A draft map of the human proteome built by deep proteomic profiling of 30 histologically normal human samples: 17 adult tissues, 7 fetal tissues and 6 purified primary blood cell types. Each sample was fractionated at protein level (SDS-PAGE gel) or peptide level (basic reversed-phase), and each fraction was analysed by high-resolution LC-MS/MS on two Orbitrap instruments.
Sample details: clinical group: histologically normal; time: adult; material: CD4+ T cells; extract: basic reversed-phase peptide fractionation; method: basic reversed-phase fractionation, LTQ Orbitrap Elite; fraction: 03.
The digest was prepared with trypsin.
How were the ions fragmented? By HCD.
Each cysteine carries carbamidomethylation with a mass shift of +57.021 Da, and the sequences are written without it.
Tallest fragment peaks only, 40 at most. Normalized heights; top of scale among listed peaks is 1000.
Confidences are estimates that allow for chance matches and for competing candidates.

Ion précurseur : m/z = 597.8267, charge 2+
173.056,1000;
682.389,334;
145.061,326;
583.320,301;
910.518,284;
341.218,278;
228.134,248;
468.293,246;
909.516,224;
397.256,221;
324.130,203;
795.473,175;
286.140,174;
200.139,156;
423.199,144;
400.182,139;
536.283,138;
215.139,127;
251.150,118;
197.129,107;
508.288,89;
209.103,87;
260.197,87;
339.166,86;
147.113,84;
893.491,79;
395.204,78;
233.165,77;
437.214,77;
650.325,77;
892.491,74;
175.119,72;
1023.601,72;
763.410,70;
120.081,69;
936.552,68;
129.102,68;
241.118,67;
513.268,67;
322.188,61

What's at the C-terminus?
Residue: lysine (K).

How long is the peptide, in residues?
10 residues long.

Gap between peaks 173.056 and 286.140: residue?
Peak-to-peak difference 113.084; matches leucine or isoleucine (L/I), residue mass 113.084.

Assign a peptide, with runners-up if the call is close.
* [+43.0058]-EINLVDAHLK (prob. 99%)

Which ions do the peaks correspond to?
173.056 b1 | 682.389 y6 | 145.061 a1 | 583.320 y5 | 341.218 INL internal | 228.134 IN internal | 468.293 y4 | 909.516 y8 | 397.256 y3 | 324.130 DAH internal | 795.473 y7 | 286.140 b2 | 200.139 IN-CO internal | 423.199 VDAH internal | 400.182 b3 | 251.150 HL internal | 209.103 AH internal | 260.197 y2 | 147.113 y1 | 893.491 y8-NH3 M+1 | 437.214 DAHL internal | 892.491 y8-NH3 | 129.102 y1-H2O | 513.268 b4 | 322.188 AHL internal

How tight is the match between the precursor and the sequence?
The computed m/z is 597.8275; the error is therefore -1.3 ppm.